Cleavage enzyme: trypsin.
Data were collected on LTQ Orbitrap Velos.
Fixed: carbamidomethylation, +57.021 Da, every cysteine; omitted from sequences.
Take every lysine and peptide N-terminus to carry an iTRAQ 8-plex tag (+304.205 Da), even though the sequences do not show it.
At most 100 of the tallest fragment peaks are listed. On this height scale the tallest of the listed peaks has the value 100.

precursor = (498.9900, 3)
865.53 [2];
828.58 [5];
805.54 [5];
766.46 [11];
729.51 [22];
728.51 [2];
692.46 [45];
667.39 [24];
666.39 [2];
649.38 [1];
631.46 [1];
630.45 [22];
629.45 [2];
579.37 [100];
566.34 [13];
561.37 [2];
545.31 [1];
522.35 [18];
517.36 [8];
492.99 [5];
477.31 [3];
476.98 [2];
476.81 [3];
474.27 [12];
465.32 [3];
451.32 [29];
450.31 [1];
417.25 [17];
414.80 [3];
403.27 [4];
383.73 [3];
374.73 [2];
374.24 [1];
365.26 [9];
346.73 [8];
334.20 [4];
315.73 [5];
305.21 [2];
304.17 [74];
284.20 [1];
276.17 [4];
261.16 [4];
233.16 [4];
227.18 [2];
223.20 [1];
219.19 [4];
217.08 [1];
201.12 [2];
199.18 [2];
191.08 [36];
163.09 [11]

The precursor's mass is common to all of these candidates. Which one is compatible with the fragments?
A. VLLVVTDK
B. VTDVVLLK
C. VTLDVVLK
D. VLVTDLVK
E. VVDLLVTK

A

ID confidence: 90%
Annotation:
y1 451.32
y2 566.34
y3 667.39
y3²⁺ 334.20
y4 766.46
y4²⁺ 383.73
y5 865.53
b2 517.36
b3 630.45
b4 729.51
b5 828.58
y3-H2O 649.38
y4-H2O²⁺ 374.73
p-H2O³⁺ 492.99
intact tag 305.21